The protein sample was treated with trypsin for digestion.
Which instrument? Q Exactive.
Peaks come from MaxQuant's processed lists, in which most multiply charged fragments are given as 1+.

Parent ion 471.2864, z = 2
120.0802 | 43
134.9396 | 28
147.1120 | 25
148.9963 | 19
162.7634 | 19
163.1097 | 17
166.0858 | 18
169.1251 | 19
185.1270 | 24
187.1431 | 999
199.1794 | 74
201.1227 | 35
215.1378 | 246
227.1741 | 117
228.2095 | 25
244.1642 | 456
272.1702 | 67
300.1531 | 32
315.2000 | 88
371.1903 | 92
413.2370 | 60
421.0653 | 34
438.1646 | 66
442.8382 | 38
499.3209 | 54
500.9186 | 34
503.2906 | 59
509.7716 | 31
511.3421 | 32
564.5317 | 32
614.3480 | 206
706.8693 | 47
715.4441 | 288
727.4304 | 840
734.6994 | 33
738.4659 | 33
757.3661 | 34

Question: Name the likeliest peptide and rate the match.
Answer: TLLDALAPK (confidence 0.99)

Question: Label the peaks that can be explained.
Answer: 187.1431 a2, 727.4304 y7, 244.1642 y2, 215.1378 b2, 614.3480 y6, 227.1741 int. LL, 371.1903 int. DALA, 315.2000 y3, 199.1794 int. LL-CO, 413.2370 int. LLDA, 499.3209 y5, 300.1531 int. LDA, 147.1120 y1, 185.1270 int. AL

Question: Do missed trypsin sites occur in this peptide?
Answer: None.

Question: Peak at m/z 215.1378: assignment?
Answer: That's b2 at m/z 215.1378, in other words the first 2 residues (TL), charge 1+.

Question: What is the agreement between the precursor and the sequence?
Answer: Against the calculated m/z of 471.2869, the error is -1.2 ppm.

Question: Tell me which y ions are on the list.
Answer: y1, y2, y3, y5, y6 and y7.